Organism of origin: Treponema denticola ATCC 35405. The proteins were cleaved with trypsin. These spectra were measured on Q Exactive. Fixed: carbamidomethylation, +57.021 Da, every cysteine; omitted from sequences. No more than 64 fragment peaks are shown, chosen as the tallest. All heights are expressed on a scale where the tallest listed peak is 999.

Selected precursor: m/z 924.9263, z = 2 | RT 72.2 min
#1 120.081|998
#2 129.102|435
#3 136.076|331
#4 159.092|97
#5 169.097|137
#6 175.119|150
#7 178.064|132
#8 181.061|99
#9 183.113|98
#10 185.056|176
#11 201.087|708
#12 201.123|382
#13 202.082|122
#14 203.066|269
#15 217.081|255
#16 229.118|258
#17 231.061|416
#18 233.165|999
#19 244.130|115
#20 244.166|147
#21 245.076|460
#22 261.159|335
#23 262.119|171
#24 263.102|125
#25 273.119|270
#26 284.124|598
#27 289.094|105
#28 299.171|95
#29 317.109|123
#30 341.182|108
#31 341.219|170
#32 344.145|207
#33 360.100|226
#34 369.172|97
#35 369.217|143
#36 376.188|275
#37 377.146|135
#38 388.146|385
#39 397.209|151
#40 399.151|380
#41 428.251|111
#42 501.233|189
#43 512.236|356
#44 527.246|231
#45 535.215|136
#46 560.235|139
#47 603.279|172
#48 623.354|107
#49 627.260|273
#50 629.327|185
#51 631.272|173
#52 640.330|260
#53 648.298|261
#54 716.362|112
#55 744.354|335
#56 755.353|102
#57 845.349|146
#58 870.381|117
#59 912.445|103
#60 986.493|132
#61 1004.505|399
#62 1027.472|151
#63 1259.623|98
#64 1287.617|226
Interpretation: LFDSNALKDPADIDDEA - 90%
PTMs: none | Elemental formula: C79H121N19O32 | Explained intensity: 54% | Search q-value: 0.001 | Source protein: Uncharacterized protein (TDE_1478, Q73MN0) | Position in protein: 164-180 | Residues the ladder does not order: L1-F2, S4-A6, L7-D9, P10-D12, I13-A17
Peak labels: [(120.081, "imm. F"), (201.087, "y2-18"), (233.165, "a2"), (261.159, "b2"), (273.119, "internal-SNA"), (284.124, "internal-DPA"), (299.171, "internal-NAL"), (317.109, "internal-DSN"), (341.182, "internal-KDP"), (344.145, "internal-DID"), (376.188, "b3"), (388.146, "internal-DSNA"), (397.209, "internal-PADI"), (399.151, "internal-DPAD"), (428.251, "internal-ALKD"), (512.236, "internal-PADID"), (560.235, "b5-17"), (627.260, "internal-PADIDD"), (631.272, "b6-17"), (648.298, "b6"), (744.354, "b7-17"), (845.349, "y8"), (986.493, "b9-18"), (1004.505, "b9"), (1259.623, "a12"), (1287.617, "b12")]